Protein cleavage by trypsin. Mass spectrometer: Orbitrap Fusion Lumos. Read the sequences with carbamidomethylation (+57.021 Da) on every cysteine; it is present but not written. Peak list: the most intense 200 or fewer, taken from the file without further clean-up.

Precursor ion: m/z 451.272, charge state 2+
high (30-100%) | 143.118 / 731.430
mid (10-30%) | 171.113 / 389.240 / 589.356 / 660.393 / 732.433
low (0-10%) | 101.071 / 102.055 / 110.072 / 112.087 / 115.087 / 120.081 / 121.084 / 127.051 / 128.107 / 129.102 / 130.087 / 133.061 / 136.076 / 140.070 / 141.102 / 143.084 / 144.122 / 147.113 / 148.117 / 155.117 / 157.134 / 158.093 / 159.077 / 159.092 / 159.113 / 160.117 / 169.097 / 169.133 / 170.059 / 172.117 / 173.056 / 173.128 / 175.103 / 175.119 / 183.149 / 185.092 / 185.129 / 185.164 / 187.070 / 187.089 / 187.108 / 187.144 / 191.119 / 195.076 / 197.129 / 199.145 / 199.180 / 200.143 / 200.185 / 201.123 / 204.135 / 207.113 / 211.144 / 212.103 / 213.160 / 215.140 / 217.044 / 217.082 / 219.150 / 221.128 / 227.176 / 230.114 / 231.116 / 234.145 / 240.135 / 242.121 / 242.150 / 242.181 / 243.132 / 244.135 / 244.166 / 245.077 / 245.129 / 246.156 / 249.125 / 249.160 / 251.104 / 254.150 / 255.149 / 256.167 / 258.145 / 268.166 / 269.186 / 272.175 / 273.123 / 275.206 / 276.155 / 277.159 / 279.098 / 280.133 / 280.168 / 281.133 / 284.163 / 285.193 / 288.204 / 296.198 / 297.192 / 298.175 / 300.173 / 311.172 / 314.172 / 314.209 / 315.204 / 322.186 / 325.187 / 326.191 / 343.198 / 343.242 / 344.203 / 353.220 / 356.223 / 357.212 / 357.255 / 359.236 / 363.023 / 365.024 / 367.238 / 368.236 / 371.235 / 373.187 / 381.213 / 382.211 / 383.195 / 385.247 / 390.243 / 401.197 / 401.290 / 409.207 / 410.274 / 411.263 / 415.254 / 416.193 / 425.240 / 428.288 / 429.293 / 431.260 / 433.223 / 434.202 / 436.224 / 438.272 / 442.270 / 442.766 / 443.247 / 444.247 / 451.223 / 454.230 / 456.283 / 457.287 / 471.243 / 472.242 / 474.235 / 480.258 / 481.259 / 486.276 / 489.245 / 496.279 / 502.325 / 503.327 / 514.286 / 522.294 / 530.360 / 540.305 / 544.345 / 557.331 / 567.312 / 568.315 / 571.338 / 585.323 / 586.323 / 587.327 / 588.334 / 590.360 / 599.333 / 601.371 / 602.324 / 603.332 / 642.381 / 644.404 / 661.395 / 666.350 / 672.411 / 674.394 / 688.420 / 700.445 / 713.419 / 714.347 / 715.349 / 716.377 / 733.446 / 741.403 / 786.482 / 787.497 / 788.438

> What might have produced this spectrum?
GIAASLLEK [99%]

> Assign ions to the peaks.
147.113 y1 | 276.155 y2 | 389.240 y3 | 502.325 y4 | 589.356 y5 | 660.393 y6 | 731.430 y7 | 171.113 b2 | 242.150 b3 | 129.102 y1-H2O | 130.087 y1-NH3 | 258.145 y2-H2O | 642.381 y6-H2O | 322.186 y6-NH3++ | 713.419 y7-H2O | 357.212 y7-H2O++ | 382.211 b5-H2O | 143.118 a2 | 442.270 parent-H2O++ | 157.134 int(IA-CO) | 159.077 int(AS) | 173.128 int(SL-CO) | 185.129 int(IA) | 199.180 int(LL-CO) | 201.123 int(SL) | 212.103 int(AAS-H2O) | 215.140 int(LE-CO) | 227.176 int(LL) | 230.114 int(AAS) | 243.132 int(LE) | 256.167 int(IAA) | 296.198 int(SLL-H2O) | 314.209 int(SLL) | 343.198 int(IAAS) | 385.247 int(ASLL) | 443.247 int(SLLE) | 102.055 immonium E | 144.122 a2 13C | 148.117 y1 13C | 172.117 b2 13C | 200.185 int(LL-CO) 13C | 231.116 int(AAS) 13C | 244.135 int(LE) 13C | 277.159 y2 13C | 344.203 int(IAAS) 13C | 390.243 y3 13C | 444.247 int(SLLE) 13C | 503.327 y4 13C | 590.360 y5 13C | 661.395 y6 13C | 732.433 y7 13C

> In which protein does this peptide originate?
C4-dicarboxylate-binding periplasmic protein DctP (dctP, Q9KQR9), residues 45 to 53.

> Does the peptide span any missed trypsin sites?
The peptide contains none.

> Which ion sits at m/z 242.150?
Peak m/z 242.150 -> b3: the first 3 residues (GIA), charge 1+.

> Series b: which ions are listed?
b2 and b3.